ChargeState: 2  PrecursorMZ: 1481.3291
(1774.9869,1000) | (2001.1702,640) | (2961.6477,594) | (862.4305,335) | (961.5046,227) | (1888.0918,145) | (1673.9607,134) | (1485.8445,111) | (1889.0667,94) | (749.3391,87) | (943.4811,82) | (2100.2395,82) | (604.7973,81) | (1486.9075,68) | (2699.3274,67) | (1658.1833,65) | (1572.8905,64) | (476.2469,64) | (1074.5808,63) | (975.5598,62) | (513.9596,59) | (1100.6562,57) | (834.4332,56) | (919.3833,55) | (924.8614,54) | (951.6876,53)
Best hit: VFQTTGDIVLLTTSGTGAVEASVVNLIKK - probable, 90%
Modifications: none
Error: +0.1 ppm
Intensity explained: 85%
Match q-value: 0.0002
From protein: Uncharacterized aminotransferase OR putativesoluble hydrogenase, small subunit (NVIE_011960, A0A060HFQ8)
Residues: 47-75
Order not fixed by the main ion series: V1-T4, T5-D7, G15-V19, E20-K29
Ion assignments:
* 1100.6562 = y10
* 1485.8445 = y15
* 1572.8905 = y16
* 1673.9607 = y17
* 1774.9869 = y18
* 1888.0918 = y19
* 2001.1702 = y20
* 2100.2395 = y21
* 476.2469 = b4
* 749.3391 = b7
* 862.4305 = b8
* 961.5046 = b9
* 1074.5808 = b10
* 943.4811 = b9-18
* 834.4332 = a8
* 2961.6477 = parent

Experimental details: The sample comes from Nitrososphaera viennensis EN76. Recorded for this sample: strain: EN76; material: cells; treatment: copper limitation (TETA chelator); time: 13 days; extract: TRIzol protein extract. The digest was prepared with trypsin. The instrument was Q Exactive Plus. Processing: isotope clusters collapsed and converted to charge 1; other peaks left as measured.